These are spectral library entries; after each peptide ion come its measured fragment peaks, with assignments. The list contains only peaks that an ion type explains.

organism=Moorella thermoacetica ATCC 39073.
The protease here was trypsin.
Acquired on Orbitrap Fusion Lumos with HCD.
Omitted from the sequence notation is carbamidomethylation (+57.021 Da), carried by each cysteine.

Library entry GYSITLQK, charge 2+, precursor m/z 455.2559
129.103 30 y1-H2O
130.087 9 y1-NH3
136.076 100 Imm-Y
147.113 14 y1
193.097 98 a2
221.092 12 b2
257.161 10 y2-H2O
258.145 18 y2-NH3
275.171 13 y2
284.161 8 SIT-H2O internal
290.113 5 b3-H2O
302.171 12 SIT internal
308.127 5 b3
336.209 7 y6-H2O^2
343.197 5 TLQ internal
388.256 11 y3
489.303 28 y4
602.388 12 y5
689.420 56 y6
Assignment confidence: near certain